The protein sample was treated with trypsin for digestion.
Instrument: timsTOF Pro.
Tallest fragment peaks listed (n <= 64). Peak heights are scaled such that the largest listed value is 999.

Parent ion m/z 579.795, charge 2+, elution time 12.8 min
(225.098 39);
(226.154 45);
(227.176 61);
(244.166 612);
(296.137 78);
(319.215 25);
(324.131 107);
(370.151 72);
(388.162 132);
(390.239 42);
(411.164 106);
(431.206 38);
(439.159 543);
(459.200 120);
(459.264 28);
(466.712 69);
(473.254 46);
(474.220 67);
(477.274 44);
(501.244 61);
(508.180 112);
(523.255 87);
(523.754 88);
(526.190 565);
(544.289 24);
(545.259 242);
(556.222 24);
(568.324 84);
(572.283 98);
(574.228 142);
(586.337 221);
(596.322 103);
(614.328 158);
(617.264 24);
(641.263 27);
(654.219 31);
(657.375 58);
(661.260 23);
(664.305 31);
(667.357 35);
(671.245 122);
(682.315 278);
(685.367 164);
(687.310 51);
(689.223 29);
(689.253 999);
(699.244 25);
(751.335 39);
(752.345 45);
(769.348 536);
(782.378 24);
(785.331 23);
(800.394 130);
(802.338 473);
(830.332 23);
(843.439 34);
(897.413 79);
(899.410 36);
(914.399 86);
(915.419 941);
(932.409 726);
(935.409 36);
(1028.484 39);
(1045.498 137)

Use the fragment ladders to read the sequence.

At charge 2+, a precursor m/z of 579.795 gives a neutral mass of 1157.575 Da.

The y ions, taken from the C-terminus, build up from water plus a proton (19.018):
y2 244.166: +225.148 = possibly K + P (order not shown)
y4 474.220: +230.054 = tentatively D + D
y5 545.259: +71.039 = A
y6 682.315: +137.056 = H
y7 769.348: +87.033 = S
y8 932.409: +163.061 = Y
y9 1045.498: +113.089 = L/I
Subtracting the last y ion from MH+: 113.08 = L/I

The b series is read from the N-terminus and starts from a proton (1.007):
b2 227.176: +226.169 = tentatively L/I + L/I
b3 390.239: +163.063 = Y
b4 477.274: +87.035 = S
b5 614.328: +137.054 = H
b6 685.367: +71.039 = A
b7 800.394: +115.027 = D
b8 915.419: +115.025 = D
Difference between MH+ less water and the last b ion: 225.15 = possibly K + P (order not shown)

What the steps support is LLYSHADD(225.148 Da); they leave the rest open. Any L could be I.

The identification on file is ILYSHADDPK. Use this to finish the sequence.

225.148: PK, 225.148 by calculation
The whole peptide comes to 1157.572 Da, against 1157.575 measured.

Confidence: secure
Peak identities: 244.166 (y2), 474.220 (y4), 545.259 (y5), 682.315 (y6), 769.348 (y7), 932.409 (y8), 466.712 (y8++), 1045.498 (y9), 523.255 (y9++), 227.176 (b2), 390.239 (b3), 477.274 (b4), 614.328 (b5), 685.367 (b6), 800.394 (b7), 915.419 (b8), 226.154 (y2-H2O), 664.305 (y6-H2O), 751.335 (y7-H2O), 914.399 (y8-H2O), 459.264 (b4-H2O), 596.322 (b5-H2O), 667.357 (b6-H2O), 782.378 (b7-H2O), 897.413 (b8-H2O), 586.337 (a5), 657.375 (a6), 225.098 (int(SH)), 296.137 (int(SHA)), 324.131 (int(HAD)), 370.151 (int(YSH-H2O)), 388.162 (int(YSH)), 411.164 (int(SHAD)), 439.159 (int(HADD)), 459.200 (int(YSHA)), 501.244 (int(LYSH)), 523.754 (y9++ 13C)